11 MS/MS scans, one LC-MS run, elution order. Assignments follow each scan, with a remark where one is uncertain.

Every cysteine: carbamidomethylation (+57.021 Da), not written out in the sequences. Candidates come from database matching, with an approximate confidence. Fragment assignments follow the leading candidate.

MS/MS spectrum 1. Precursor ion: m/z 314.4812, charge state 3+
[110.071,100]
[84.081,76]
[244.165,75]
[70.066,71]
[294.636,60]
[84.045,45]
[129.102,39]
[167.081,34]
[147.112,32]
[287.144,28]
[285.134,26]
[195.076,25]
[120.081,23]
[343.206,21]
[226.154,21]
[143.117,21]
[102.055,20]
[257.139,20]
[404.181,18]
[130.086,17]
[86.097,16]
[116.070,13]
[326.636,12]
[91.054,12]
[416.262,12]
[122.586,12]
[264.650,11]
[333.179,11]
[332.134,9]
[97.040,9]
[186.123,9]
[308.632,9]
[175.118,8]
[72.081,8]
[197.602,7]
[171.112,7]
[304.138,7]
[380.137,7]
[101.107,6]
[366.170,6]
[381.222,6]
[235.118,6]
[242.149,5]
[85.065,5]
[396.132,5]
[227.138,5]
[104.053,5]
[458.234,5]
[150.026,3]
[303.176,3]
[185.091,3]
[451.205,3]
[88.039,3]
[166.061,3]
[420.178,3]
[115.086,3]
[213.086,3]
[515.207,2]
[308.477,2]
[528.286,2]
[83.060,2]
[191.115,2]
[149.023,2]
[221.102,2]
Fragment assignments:
m/z 147.11: y1
m/z 244.17: y2
m/z 122.59: y2²⁺
m/z 381.22: y3
m/z 191.12: y3²⁺
m/z 528.29: y4
m/z 264.65: y4²⁺
m/z 333.18: y5²⁺
m/z 129.10: y1-H2O
m/z 130.09: y1-NH3
m/z 226.15: y2-H2O
m/z 227.14: y2-NH3
m/z 213.09: b2-CH4SO
m/z 396.13: b3-H2O
m/z 102.06: a1
m/z 308.48: precursor-H2O³⁺
m/z 70.07: P immonium
m/z 84.05: E-H2O immonium
m/z 84.08: K-NH3 immonium
m/z 101.11: K immonium
m/z 104.05: M immonium
m/z 110.07: H immonium
m/z 120.08: F immonium
Best hit: EM[Oxidation]HFHPK (near certain)

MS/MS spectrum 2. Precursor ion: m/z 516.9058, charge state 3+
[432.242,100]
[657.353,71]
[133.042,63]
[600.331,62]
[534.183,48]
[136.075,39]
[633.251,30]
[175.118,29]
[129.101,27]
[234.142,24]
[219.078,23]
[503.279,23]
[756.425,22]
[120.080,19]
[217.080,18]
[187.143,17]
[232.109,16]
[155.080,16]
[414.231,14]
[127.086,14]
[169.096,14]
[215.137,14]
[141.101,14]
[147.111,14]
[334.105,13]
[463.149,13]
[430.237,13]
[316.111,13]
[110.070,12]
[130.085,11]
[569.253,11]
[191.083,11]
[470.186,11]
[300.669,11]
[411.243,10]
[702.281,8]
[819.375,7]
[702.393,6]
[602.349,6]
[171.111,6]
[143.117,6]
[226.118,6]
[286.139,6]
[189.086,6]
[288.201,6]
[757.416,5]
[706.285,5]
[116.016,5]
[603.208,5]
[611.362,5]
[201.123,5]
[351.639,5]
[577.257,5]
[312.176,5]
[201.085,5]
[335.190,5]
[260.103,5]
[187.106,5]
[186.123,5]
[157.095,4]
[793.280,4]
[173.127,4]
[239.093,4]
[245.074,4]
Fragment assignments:
m/z 147.11: y1
m/z 234.14: y2
m/z 335.19: y3
m/z 432.24: y4
m/z 503.28: y5
m/z 600.33: y6
m/z 300.67: y6²⁺
m/z 657.35: y7
m/z 756.43: y8
m/z 219.08: b2
m/z 334.11: b3
m/z 463.15: b4
m/z 534.18: b5
m/z 633.25: b6
m/z 793.28: b7
m/z 129.10: y1-H2O
m/z 130.09: y1-NH3
m/z 414.23: y4-H2O
m/z 155.08: b2-CH4SO
m/z 470.19: b5-CH4SO
m/z 569.25: b6-CH4SO
m/z 191.08: a2
m/z 141.10: int. PA-CO
m/z 143.12: int. AV-CO
m/z 157.10: int. VG
m/z 169.10: int. PA
m/z 171.11: int. AV
m/z 189.09: int. TS
m/z 201.09: int. EA
m/z 217.08: int. DE-CO
m/z 226.12: int. GPA
m/z 232.11: int. VC-CO
m/z 245.07: int. DE
m/z 260.10: int. VC
m/z 286.14: int. PTS
m/z 316.11: int. ADE
m/z 133.04: C(cam) immonium
Best hit: M[Oxidation]ADEAVCVGPAPTSK (near certain)

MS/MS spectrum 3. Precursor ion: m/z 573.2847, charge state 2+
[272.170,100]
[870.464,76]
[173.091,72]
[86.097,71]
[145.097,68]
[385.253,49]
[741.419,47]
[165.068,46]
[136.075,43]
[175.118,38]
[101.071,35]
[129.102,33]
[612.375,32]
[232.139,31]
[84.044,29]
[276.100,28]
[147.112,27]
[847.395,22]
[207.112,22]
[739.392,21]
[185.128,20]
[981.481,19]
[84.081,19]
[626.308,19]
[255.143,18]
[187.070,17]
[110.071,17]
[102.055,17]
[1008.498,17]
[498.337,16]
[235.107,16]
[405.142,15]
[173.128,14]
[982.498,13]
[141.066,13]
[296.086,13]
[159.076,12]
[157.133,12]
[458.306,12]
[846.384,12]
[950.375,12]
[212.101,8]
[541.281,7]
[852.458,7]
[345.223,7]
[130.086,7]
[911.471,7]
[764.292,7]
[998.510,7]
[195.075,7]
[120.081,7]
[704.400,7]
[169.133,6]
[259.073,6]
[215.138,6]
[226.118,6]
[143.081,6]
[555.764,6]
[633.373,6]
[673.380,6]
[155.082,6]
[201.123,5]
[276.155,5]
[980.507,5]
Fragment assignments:
m/z 175.12: y1
m/z 272.17: y2
m/z 385.25: y3
m/z 498.34: y4
m/z 612.38: y5
m/z 741.42: y6
m/z 870.46: y7
m/z 276.10: b2
m/z 405.14: b3
m/z 255.14: y2-NH3
m/z 852.46: y7-H2O
m/z 980.51: y8-H2O
m/z 212.10: b2-CH4SO
m/z 259.07: b2-NH3
m/z 541.28: precursor-CH4SO²⁺
m/z 84.04: E-H2O immonium
m/z 86.10: L/I immonium
m/z 101.07: Q immonium
m/z 102.06: E immonium
Best hit: M[Oxidation]QEENIIPR (near certain)

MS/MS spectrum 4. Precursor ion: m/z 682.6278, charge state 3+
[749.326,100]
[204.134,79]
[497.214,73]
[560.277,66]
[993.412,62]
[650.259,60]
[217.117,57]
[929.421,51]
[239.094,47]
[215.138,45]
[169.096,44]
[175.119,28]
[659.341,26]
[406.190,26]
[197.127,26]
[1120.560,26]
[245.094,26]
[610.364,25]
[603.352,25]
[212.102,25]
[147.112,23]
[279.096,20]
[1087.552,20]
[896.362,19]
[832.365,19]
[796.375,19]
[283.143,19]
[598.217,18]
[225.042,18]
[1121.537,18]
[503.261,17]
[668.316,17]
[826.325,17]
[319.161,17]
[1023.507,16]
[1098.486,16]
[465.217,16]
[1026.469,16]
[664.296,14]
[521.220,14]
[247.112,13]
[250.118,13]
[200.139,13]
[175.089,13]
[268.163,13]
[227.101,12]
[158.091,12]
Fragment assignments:
m/z 147.11: y1
m/z 204.13: y2
m/z 319.16: y3
m/z 406.19: y4
m/z 521.22: y5
m/z 650.26: y6
m/z 749.33: y7
m/z 896.36: y8
m/z 993.41: y9
m/z 497.21: y9²⁺
m/z 279.10: b2
m/z 598.22: b5
m/z 826.33: b7
m/z 832.37: y8-CH4SO
m/z 929.42: y9-CH4SO
Best hit: YDATM[Oxidation]VEINPM[Oxidation]VEDSDGK (near certain)

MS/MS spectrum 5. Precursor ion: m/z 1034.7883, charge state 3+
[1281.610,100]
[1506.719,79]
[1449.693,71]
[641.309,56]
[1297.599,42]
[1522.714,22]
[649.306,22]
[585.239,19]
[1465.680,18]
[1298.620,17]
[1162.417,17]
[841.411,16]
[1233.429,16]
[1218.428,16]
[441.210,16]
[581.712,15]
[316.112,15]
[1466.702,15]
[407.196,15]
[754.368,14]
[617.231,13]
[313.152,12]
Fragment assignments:
m/z 407.20: y3
m/z 754.37: y6
m/z 841.41: y7
m/z 1281.61: y11
m/z 641.31: y11²⁺
m/z 1449.69: y13
m/z 1506.72: y14
m/z 585.24: b5
m/z 1162.42: b10
m/z 581.71: b10²⁺
m/z 1233.43: b11
m/z 617.23: b11²⁺
m/z 313.15: int. PSQ
m/z 316.11: int. ADE
m/z 441.21: int. PSQQ
Best hit: NSM[Oxidation]HVDM[Oxidation]ADEAYSIGPAPSQQSYLAMEK (very likely)

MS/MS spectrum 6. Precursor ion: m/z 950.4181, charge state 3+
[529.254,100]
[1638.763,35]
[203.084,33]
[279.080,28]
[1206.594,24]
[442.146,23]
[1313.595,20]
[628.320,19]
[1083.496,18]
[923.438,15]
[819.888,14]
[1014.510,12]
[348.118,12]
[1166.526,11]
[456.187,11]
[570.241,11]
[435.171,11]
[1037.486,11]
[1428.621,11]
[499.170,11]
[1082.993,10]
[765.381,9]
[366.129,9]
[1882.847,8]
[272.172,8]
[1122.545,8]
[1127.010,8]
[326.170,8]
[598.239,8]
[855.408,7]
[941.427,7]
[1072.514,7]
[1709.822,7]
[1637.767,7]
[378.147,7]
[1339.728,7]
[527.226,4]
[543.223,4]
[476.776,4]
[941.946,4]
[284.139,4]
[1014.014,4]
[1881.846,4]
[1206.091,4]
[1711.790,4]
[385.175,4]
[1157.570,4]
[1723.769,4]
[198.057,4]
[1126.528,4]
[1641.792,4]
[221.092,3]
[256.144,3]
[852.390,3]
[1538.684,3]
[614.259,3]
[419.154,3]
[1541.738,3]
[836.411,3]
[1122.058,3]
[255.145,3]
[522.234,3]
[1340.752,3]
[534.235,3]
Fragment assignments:
m/z 272.17: y2
m/z 529.25: y4
m/z 628.32: y5
m/z 765.38: y6
m/z 836.41: y7
m/z 923.44: y8
m/z 1037.49: y9
m/z 1166.53: y10
m/z 1313.60: y11
m/z 1428.62: y12
m/z 1541.74: y13
m/z 1638.76: y14
m/z 819.89: y14²⁺
m/z 1709.82: y15
m/z 855.41: y15²⁺
m/z 1881.85: y17
m/z 941.43: y17²⁺
m/z 1082.99: y19²⁺
m/z 1126.53: y20²⁺
m/z 279.08: b2
m/z 442.15: b3
m/z 499.17: b4
m/z 598.24: b5
m/z 255.15: y2-NH3
m/z 378.15: b3-CH4SO
m/z 435.17: b4-CH4SO
m/z 534.24: b5-CH4SO
m/z 570.24: a5
m/z 221.09: int. YG
m/z 256.14: int. PW-CO
m/z 284.14: int. PW
m/z 326.17: int. PID
m/z 456.19: int. PWGD
m/z 527.23: int. PWGDA
m/z 1083.50: y19²⁺ iso1
m/z 1882.85: y17 iso1
Best hit: M[Oxidation]MYGVSPWGDAPIDFENSAHVPCPR (toss-up); or MM[Oxidation]YGVSPWGDAPIDFENSAHVPCPR (toss-up)
These differ only in where the modification sits.

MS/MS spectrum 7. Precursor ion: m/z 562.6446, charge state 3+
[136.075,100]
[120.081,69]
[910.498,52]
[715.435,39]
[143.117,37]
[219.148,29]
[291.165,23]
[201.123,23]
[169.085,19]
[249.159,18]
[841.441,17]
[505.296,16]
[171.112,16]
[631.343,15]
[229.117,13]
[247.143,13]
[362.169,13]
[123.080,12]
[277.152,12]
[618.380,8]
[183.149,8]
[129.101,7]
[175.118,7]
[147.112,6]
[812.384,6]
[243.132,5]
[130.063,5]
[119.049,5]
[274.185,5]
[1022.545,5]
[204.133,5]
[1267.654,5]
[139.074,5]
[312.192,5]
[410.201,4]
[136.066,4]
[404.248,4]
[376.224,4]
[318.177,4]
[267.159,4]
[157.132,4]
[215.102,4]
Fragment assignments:
m/z 147.11: y1
m/z 204.13: y2
m/z 291.17: y3
m/z 404.25: y4
m/z 505.30: y5
m/z 618.38: y6
m/z 715.44: y7
m/z 277.15: b2
m/z 376.22: b3
m/z 129.10: y1-H2O
m/z 249.16: a2
m/z 201.12: int. IS
m/z 219.15: int. VF-CO
m/z 229.12: int. VE
m/z 247.14: int. VF
m/z 312.19: int. PLT
m/z 120.08: F immonium
m/z 136.08: Y immonium
Best hit: YIVFVEGYPLTISGK (near certain)

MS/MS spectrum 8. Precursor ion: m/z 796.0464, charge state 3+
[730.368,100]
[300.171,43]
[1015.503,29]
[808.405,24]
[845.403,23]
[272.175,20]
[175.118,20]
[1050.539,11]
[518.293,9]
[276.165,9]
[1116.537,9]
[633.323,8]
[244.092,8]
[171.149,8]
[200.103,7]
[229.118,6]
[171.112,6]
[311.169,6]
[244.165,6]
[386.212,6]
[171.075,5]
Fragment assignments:
m/z 175.12: y1
m/z 276.17: y2
m/z 518.29: y4
m/z 633.32: y5
m/z 730.37: y6
m/z 845.40: y7
m/z 1015.50: y9
m/z 1116.54: y10
m/z 300.17: b2
m/z 272.18: a2
m/z 171.11: int. GL
m/z 229.12: int. LD
Best hit: LWVSYFSGDSQTGLDPDLETR (very likely)

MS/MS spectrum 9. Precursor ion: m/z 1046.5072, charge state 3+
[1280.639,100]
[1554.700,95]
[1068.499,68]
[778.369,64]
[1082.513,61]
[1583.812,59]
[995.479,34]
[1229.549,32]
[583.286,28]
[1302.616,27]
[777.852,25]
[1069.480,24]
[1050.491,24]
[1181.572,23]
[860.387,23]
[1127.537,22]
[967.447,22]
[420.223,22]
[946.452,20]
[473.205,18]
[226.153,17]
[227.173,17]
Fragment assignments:
m/z 420.22: y3
m/z 583.29: y4
m/z 995.48: y8
m/z 1082.51: y9
m/z 1229.55: y10
m/z 1554.70: y13
m/z 777.85: y13²⁺
m/z 227.17: b2
m/z 967.45: b9
m/z 1068.50: b10
m/z 1181.57: b11
m/z 1280.64: b12
m/z 1583.81: b15
m/z 1050.49: b10-H2O
m/z 473.21: int. PDLM[Oxidation]
Best hit: ILSDENSHATIVVGFPDLM[Oxidation]SPSEVYSWK (very likely)

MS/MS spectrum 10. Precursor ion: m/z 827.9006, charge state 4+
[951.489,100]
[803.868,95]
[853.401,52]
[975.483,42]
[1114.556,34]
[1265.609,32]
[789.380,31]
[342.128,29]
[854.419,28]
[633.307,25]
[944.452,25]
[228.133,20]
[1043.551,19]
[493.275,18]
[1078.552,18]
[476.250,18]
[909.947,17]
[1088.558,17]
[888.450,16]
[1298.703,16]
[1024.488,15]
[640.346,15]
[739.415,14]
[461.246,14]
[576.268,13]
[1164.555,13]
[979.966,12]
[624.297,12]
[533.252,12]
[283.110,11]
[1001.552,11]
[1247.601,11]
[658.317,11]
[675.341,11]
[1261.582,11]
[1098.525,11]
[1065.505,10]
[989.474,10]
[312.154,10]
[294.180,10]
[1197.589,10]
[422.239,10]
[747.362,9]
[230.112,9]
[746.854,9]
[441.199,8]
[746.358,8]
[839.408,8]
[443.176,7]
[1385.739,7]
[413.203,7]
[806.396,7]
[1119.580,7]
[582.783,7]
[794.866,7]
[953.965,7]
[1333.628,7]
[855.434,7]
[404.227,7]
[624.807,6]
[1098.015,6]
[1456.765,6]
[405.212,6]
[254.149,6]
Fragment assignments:
m/z 294.18: y2
m/z 422.24: y3
m/z 493.28: y4
m/z 640.35: y5
m/z 739.42: y6
m/z 951.49: y8
m/z 476.25: y8²⁺
m/z 1114.56: y9
m/z 1261.58: y10
m/z 1065.51: b9
m/z 533.25: b9²⁺
m/z 1164.56: b10
m/z 582.78: b10²⁺
m/z 1265.61: b11
m/z 633.31: b11²⁺
m/z 746.36: b13²⁺
m/z 803.87: b14²⁺
m/z 853.40: b15²⁺
m/z 909.95: b16²⁺
m/z 1024.49: b19²⁺
m/z 1098.02: b20²⁺
m/z 404.23: y3-H2O
m/z 405.21: y3-NH3
m/z 1197.59: y10-CH4SO
m/z 1247.60: b11-H2O
m/z 624.30: b11-H2O²⁺
m/z 794.87: b14-H2O²⁺
m/z 944.45: b17-H2O²⁺
m/z 979.97: b18-H2O²⁺
m/z 230.11: int. SAA
m/z 312.15: int. PDV
m/z 342.13: int. PED
m/z 441.20: int. PEDV
m/z 443.18: int. TPED
m/z 658.32: int. PDVFAQ
m/z 746.85: b13²⁺ iso1
m/z 747.36: b13²⁺ iso2
m/z 1098.53: b20²⁺ iso1
Best hit: DLIDRHGEEVTPEDVLSAAM[Oxidation]YPDVFAQFK (near certain)

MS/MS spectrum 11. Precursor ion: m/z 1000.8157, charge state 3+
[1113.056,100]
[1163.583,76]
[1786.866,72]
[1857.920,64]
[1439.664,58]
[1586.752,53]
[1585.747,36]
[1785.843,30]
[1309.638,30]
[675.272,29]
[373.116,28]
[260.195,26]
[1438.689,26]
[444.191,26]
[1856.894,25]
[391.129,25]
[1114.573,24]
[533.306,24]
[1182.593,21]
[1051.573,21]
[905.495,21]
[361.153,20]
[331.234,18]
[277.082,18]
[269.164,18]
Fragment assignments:
m/z 260.20: y2
m/z 331.23: y3
m/z 533.31: y5
m/z 1051.57: y9
m/z 1309.64: y11
m/z 1438.69: y12
m/z 1585.75: y13
m/z 1785.84: y15
m/z 1856.89: y16
m/z 1113.06: y20²⁺
m/z 1163.58: y21²⁺
m/z 675.27: b6
m/z 277.08: int. EM[Oxidation]
m/z 361.15: int. M[Oxidation]NV
m/z 373.12: int. NEM[Oxidation]-H2O
m/z 391.13: int. NEM[Oxidation]
m/z 1586.75: y13 iso1
Best hit: ANEM[Oxidation]NVTPASLASLFEEEFKQDMAALK (very likely)

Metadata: The material is from Mus musculus. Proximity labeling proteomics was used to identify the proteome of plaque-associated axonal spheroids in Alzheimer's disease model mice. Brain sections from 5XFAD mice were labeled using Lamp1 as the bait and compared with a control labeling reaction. Proteins were digested with trypsin. MS2 spectra: HCD, acquired on Q Exactive.